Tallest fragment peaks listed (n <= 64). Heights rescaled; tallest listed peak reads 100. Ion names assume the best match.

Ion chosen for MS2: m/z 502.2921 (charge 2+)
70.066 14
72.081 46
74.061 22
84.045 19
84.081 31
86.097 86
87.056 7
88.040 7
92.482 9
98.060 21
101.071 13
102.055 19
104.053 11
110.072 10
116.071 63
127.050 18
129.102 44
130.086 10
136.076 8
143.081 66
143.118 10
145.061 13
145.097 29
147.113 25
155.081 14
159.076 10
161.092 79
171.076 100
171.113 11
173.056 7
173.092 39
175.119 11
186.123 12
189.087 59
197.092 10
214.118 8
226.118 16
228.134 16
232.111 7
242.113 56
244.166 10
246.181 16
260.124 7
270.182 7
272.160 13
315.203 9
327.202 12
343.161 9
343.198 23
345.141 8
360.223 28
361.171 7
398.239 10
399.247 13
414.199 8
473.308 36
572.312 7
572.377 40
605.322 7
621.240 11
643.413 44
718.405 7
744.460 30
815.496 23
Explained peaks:
72.08: Imm-V
74.06: Imm-T
84.08: Imm-K-NH3
86.10: Imm-L/I
87.06: Imm-N
129.10: y1-H2O
130.09: y1-NH3
143.12: int AV-CO
145.10: int TA-CO
147.11: y1
155.08: int TA-H2O
161.09: a2
171.08: b2-H2O
171.11: int AV
173.09: int TA
186.12: int NV-CO
189.09: b2
214.12: int NV
228.13: int LN
242.11: b3-H2O
246.18: y2
260.12: b3
272.16: int TAV
327.20: int VLN
343.16: b4-H2O
343.20: y3-NH3
360.22: y3
361.17: b4
398.24: int AVLN
399.25: y8-H2O++
414.20: b5-H2O
473.31: y4
572.38: y5
643.41: y6
744.46: y7
815.50: y8
Assignment: STATAVLNVK
Conf.: 99%
Molecular formula: C43H78N12O15
Precursor mass error: -1.3 ppm
Matched intensity: 71%
Bonds covered: 8 of 9
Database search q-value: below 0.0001
Organism: Dicentrarchus labrax
Measured neutral mass: 1002.570 Da
Order not fixed by the main ion series: S1-T2

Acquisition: This one is from Dicentrarchus labrax. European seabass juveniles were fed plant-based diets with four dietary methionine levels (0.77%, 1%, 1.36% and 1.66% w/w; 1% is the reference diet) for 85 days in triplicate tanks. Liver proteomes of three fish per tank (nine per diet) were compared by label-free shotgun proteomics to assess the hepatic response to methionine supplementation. Sample conditions: material: liver; time: 85 days of feeding. Digestion: trypsin. The measurements were made on Q Exactive.